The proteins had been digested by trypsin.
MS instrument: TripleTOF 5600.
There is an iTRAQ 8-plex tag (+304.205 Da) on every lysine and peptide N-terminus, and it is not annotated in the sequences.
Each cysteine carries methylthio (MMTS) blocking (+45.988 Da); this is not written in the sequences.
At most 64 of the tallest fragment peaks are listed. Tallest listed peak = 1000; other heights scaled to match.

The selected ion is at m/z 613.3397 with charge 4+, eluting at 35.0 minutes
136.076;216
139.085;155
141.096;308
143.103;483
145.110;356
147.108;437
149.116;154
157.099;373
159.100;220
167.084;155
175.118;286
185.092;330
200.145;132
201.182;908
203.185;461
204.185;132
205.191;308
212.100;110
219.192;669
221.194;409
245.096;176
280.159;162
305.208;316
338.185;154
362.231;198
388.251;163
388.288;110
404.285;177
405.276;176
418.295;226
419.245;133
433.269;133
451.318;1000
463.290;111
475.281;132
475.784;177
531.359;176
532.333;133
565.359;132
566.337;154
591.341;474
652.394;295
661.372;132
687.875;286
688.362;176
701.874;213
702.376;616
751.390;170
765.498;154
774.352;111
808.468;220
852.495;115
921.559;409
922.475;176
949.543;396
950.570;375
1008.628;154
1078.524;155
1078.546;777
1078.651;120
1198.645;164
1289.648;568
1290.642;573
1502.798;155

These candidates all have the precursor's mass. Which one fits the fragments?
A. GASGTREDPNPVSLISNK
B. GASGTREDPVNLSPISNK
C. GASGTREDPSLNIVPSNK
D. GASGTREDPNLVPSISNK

GASGTREDPNLVPSISNK, candidate D. b and y ion matches: 7 for A, 9 for B, 7 for C and 12 for D.

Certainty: confident, 99%
Explained peaks: 362.231 is b1, 405.276 is a2, 433.269 is b2, 451.318 is y1, 475.281 is y6++, 565.359 is y2, 652.394 is y3, 701.874 is b11++, 751.390 is b12++, 852.495 is y5, 949.543 is y6, 1078.546 is b8, 1289.648 is b10, 1290.642 is b10 isotope